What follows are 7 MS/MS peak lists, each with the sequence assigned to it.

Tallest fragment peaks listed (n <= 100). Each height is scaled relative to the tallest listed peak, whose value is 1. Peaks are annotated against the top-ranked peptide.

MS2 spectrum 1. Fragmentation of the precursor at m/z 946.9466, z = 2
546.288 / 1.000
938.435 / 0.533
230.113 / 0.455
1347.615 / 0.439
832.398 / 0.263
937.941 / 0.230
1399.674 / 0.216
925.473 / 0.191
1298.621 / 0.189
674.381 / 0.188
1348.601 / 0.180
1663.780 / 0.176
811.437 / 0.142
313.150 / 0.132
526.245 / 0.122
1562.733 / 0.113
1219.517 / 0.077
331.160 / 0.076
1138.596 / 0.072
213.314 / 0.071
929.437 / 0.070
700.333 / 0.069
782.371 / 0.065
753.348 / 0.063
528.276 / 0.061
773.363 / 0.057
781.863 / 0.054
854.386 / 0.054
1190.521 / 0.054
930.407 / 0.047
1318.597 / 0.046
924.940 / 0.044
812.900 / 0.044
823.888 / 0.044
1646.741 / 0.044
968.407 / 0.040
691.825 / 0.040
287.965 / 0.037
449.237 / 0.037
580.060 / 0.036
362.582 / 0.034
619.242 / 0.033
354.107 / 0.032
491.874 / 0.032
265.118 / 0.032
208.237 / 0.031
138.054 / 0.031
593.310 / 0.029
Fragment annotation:
b2+: 230.113
internal-TY: 265.118
b3-H2O+: 313.150
b3+: 331.160
y4+: 449.237
y5-H2O+: 528.276
y5+: 546.288
y6+: 674.381
y12-NH3++: 691.825
y12++: 700.333
y13-NH3++: 773.363
y13++: 781.863
y13++ 13C: 782.371
y7+: 811.437
y14-NH3++: 823.888
y14++: 832.398
y8+: 925.473
precursor-H2O++: 937.941
precursor-NH3++: 938.435
b8+: 968.407
y10+: 1138.596
b10+: 1219.517
y11+: 1298.621
b11+: 1347.615
y12+: 1399.674
y13+: 1562.733
y14-NH3+: 1646.741
y14+: 1663.780
Interpretation: TQTYTC(+57.02)NVNHKPSNTK
Conf.: 99%

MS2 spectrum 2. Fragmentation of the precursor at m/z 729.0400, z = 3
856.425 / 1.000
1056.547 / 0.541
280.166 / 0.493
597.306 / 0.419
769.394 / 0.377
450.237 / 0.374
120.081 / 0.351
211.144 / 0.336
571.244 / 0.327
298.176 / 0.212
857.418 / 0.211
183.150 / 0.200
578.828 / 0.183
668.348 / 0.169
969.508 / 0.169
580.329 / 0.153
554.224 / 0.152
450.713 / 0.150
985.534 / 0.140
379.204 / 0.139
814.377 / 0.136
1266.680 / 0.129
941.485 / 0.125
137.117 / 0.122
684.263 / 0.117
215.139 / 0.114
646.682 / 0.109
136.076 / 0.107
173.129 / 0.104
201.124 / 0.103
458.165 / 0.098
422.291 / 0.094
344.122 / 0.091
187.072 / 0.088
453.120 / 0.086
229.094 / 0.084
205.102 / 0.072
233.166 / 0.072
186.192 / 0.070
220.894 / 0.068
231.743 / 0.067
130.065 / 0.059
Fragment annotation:
imm. F: 120.081
internal-LS-CO: 173.129
internal-PL-CO: 183.150
internal-LS: 201.124
internal-PL: 211.144
internal-LSP-H2O: 280.166
internal-LSP: 298.176
internal-NDN: 344.122
y3+: 379.204
y4+: 450.237
b5-H2O+: 554.224
y5+: 597.306
y6+: 668.348
y7+: 769.394
b7-H2O+: 814.377
y8+: 856.425
y9+: 969.508
y10+: 1056.547
y12+: 1266.680
Interpretation: DNDNIFLSPLSISTAFAMTK
Conf.: 90%

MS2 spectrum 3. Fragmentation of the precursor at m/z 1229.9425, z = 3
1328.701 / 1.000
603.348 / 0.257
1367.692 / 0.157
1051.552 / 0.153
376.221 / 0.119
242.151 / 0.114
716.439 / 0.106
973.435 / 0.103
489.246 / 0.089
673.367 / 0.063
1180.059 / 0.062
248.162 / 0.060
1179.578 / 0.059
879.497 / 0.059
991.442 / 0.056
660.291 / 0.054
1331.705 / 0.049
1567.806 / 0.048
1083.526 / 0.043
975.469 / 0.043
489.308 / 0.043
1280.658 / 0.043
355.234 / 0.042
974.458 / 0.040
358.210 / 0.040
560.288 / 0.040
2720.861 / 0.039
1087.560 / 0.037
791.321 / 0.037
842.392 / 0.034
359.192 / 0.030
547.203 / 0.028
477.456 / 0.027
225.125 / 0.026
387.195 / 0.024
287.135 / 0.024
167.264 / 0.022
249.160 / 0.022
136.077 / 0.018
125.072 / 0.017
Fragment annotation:
imm. Y: 136.077
y2+: 248.162
internal-TQG: 287.135
y3-H2O+: 358.210
y3-NH3+: 359.192
y3+: 376.221
y8-NH3++: 489.246
y4+: 489.308
y5+: 603.348
y6+: 716.439
y7+: 879.497
y9+: 1051.552
y21++: 1179.578
y11+: 1280.658
y12+: 1367.692
y14+: 1567.806
Interpretation: (+42.01)-MRVLIEKMMRNSTEDIMSLSTQGDYINLQTK
Conf.: 90%

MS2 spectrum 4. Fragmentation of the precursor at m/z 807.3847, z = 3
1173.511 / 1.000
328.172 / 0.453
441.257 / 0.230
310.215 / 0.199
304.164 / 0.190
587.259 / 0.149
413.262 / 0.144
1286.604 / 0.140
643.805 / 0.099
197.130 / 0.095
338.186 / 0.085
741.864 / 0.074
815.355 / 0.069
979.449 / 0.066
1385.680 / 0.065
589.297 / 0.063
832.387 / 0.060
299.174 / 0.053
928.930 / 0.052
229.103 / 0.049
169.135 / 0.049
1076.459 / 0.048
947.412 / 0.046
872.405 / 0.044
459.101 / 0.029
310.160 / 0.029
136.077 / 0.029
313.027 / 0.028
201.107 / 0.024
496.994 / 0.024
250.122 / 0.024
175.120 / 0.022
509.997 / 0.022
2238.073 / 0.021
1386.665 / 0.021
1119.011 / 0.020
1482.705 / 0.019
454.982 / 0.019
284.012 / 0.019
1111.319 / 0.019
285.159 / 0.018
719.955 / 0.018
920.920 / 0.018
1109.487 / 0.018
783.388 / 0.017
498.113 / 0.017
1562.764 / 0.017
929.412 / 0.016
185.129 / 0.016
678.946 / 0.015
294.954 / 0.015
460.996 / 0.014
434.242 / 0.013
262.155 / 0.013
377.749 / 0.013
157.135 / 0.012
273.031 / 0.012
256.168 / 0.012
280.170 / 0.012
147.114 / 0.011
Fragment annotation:
imm. Y: 136.077
internal-PV-CO: 169.135
y1+: 175.120
internal-PV: 197.130
internal-MP-CO: 201.107
internal-MP: 229.103
y2+: 304.164
internal-PVL: 310.215
internal-MPV: 328.172
internal-MPVL: 441.257
y10++: 587.259
y5+: 589.297
y11++: 643.805
y13++: 741.864
y7-NH3+: 815.355
y7+: 832.387
y8-H2O+: 929.412
y8+: 947.412
y9+: 1076.459
y10+: 1173.511
y11+: 1286.604
Interpretation: (+43.01)-TELYTRMPVLPEDQDVADER
Conf.: 90%

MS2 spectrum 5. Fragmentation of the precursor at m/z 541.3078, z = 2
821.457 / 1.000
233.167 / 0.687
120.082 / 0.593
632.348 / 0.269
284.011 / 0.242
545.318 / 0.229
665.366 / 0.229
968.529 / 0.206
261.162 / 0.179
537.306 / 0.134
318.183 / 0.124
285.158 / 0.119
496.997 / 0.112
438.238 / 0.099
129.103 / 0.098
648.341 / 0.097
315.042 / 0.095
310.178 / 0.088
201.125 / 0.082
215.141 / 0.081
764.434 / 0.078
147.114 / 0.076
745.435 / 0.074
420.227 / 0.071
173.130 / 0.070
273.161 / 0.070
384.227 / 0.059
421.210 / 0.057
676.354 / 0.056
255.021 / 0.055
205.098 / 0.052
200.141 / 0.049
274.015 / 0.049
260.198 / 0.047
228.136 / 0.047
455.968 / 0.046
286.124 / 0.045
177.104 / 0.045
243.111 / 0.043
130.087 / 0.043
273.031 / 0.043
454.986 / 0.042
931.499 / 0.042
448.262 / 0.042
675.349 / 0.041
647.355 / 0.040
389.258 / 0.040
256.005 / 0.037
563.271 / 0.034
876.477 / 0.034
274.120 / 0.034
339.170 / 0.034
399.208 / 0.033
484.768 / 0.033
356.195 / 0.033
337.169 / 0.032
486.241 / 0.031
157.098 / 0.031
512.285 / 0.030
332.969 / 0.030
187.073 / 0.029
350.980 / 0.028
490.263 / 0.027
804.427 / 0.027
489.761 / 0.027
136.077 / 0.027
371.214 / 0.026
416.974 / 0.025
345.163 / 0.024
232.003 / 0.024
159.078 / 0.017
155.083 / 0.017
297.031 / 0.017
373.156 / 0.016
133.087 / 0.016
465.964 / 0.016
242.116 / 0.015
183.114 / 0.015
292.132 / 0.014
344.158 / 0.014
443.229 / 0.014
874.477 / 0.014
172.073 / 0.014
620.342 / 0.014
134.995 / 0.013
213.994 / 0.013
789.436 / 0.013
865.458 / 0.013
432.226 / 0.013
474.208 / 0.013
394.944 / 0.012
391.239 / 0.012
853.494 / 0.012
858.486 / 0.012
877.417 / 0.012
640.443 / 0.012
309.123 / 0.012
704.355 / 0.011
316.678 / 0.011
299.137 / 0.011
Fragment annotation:
imm. F: 120.082
y1-H2O+: 129.103
y1-NH3+: 130.087
imm. Y: 136.077
y1+: 147.114
internal-GV: 157.098
internal-FG-CO: 177.104
internal-VQ-CO: 200.141
internal-FG: 205.098
internal-VQ: 228.136
a2+: 233.167
b2+: 261.162
internal-GVQ: 285.158
internal-QY: 292.132
y2+: 310.178
b3+: 318.183
internal-QVQ: 356.195
internal-GVQV: 384.227
y3-H2O+: 420.227
y3-NH3+: 421.210
internal-FGVQ: 432.226
y3+: 438.238
y8++: 484.768
y4+: 537.306
b5+: 545.318
y5-NH3+: 648.341
y5+: 665.366
y6+: 764.434
y7-NH3+: 804.427
y7+: 821.457
y8+: 968.529
Interpretation: LFGVQVQYK
Conf.: 99%

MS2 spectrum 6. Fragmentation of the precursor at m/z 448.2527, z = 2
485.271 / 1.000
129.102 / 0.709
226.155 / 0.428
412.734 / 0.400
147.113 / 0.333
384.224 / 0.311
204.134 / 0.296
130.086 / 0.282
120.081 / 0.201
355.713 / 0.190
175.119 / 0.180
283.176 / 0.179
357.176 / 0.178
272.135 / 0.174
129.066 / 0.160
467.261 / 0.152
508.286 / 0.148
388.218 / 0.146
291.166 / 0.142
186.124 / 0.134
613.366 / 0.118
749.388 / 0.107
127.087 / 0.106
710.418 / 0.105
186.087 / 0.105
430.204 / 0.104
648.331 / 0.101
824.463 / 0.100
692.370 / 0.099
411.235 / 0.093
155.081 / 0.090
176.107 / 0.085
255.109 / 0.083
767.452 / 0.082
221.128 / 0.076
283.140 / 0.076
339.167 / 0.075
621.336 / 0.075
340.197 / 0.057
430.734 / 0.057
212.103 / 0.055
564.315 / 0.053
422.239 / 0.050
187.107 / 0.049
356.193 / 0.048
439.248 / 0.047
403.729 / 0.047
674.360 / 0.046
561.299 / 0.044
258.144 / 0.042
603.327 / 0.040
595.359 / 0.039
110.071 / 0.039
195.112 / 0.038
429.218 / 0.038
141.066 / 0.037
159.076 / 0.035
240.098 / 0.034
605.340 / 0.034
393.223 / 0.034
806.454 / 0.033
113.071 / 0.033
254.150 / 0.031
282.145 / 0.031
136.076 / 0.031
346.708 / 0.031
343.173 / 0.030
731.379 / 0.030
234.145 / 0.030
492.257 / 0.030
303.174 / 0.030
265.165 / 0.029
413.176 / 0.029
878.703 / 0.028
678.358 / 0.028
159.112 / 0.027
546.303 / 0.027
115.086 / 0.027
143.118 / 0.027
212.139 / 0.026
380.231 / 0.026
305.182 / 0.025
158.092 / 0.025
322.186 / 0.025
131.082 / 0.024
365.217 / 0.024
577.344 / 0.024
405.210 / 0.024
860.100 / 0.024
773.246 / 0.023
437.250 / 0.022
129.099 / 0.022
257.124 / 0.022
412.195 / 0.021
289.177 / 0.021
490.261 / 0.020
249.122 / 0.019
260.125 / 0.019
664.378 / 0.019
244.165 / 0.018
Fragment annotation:
internal-GP-CO: 127.087
b2+: 129.066
y1-H2O+: 129.102
y1-NH3+: 130.086
y1+: 147.113
internal-GP: 155.081
a3+: 158.092
b3+: 186.087
y2-H2O+: 186.124
y2-NH3+: 187.107
internal-PP: 195.112
y2+: 204.134
internal-GGP: 212.103
internal-PK: 226.155
internal-PPS: 282.145
b4+: 283.140
internal-GPK: 283.176
y3+: 291.166
b7++: 303.174
internal-PPSG: 339.167
internal-GGPK: 340.197
y7-H2O++: 346.708
y7++: 355.713
internal-GPKP: 380.231
y8++: 384.224
y4+: 388.218
b5-H2O+: 393.223
y9-H2O++: 403.729
b5+: 411.235
y9++: 412.734
precursor-H2O++: 439.248
y5-H2O+: 467.261
y5+: 485.271
b6+: 508.286
internal-PKPPSG: 564.315
a7+: 577.344
y6-H2O+: 595.359
b7+: 605.340
y6+: 613.366
a8+: 664.378
b8-H2O+: 674.360
b8+: 692.370
y7+: 710.418
b9-H2O+: 731.379
b9+: 749.388
y9-H2O+: 806.454
y9+: 824.463
Interpretation: AGGPKPPSGK
Conf.: 99%
Looks chimeric with: FTSAGQASK (2+, m/z 448.73): y2+ 234.145, b2+ 249.122, y3+ 305.182, y5+ 490.261, y6+ 561.299, y7+ 648.331

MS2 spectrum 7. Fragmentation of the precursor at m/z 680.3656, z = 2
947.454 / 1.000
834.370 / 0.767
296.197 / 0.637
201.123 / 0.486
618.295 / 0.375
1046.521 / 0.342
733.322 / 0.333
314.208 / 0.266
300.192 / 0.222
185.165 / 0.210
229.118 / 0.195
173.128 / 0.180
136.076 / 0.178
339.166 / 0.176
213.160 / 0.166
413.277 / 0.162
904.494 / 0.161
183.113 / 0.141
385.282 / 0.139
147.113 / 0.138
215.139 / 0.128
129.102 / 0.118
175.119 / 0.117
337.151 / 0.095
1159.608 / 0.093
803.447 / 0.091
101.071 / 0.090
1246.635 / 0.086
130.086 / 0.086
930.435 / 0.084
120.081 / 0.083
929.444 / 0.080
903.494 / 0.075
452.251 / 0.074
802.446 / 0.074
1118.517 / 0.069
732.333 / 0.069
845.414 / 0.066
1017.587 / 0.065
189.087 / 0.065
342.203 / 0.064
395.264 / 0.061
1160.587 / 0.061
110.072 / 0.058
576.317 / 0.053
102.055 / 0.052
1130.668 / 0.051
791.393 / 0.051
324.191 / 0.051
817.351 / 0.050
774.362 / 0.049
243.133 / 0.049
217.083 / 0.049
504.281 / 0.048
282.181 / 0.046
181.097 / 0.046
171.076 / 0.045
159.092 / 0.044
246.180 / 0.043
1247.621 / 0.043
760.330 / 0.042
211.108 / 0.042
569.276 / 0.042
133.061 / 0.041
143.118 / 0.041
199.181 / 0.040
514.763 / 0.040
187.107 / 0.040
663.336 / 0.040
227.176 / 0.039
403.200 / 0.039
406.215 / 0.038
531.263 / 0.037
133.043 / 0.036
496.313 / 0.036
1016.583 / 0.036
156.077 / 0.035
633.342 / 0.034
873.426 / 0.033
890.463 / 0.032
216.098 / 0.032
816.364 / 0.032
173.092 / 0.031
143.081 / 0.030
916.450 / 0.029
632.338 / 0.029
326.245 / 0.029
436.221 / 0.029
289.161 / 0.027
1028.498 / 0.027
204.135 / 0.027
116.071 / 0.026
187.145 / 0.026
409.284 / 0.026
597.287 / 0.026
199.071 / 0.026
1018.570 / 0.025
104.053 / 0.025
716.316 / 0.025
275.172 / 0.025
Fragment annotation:
imm. Q: 101.071
a2+: 173.128
y1+: 175.119
b2-H2O+: 183.113
internal-LV-CO: 185.165
internal-LT-CO: 187.145
internal-TD-CO: 189.087
internal-TD-H2O: 199.071
b2+: 201.123
internal-LV: 213.160
internal-LT: 215.139
internal-SQ: 216.098
internal-TD: 217.083
internal-SLV-H2O: 282.181
y2+: 289.161
b3-H2O+: 296.197
internal-SLV: 300.192
b3+: 314.208
internal-LVL: 326.245
a4+: 385.282
b4-H2O+: 395.264
b4+: 413.277
y9-H2O++: 514.763
y4+: 531.263
y5+: 618.295
y6+: 733.322
y7-H2O+: 816.364
y7-NH3+: 817.351
y7+: 834.370
y8-H2O+: 929.444
y8-NH3+: 930.435
y8+: 947.454
y9+: 1046.521
y10+: 1159.608
y11+: 1246.635
Interpretation: ISLVLTDSQNNR
Conf.: 99%

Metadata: The sample material stems from Homo sapiens. Peptides were fragmented with HCD.